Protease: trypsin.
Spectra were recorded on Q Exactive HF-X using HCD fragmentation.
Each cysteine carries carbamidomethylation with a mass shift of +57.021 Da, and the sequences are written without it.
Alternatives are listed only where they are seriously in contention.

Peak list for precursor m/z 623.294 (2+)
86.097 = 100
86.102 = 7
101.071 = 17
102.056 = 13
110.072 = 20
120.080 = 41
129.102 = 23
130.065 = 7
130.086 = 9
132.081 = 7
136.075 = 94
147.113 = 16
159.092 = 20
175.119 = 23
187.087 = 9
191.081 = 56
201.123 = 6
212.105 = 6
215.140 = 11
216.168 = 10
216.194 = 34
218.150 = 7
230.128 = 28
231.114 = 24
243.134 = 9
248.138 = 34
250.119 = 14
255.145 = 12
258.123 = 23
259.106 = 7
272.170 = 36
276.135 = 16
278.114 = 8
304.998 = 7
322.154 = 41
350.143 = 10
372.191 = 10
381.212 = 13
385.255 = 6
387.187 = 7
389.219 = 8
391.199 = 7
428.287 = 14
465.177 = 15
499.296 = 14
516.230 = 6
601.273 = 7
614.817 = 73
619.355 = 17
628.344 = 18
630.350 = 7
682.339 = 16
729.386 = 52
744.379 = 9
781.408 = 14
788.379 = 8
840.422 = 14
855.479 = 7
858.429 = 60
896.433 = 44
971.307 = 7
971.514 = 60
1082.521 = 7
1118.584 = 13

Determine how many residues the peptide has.
10 residues in total.

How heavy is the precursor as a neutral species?
1244.573 Da, calculated as (m/z − 1.00728) × 2.

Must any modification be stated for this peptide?
None to report.

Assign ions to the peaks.
y_1 147.113, y_2 218.150, y_3 381.212, y_6 682.339, y_7 781.408, y_8 896.433, y_9 1082.521, b_3 465.177, y_1-H2O 129.102, y_1-NH3 130.086, y_2-NH3 201.123, a_2 322.154, int. DVTA 387.187, immonium E 102.056, immonium Y 136.075, immonium W 159.092

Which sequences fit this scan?
YWDVTAEYAK
Probability correct: 99%
Likely co-fragmented peptide: QFLETENLPR (2+, m/z 623.83): y_1 175.119, y_2 272.170, b_2 276.135, y_3 385.255, b_3 389.219, y_4 499.296, y_5 628.344, y_6 729.386, y_7 858.429, y_8 971.514, y_9 1118.584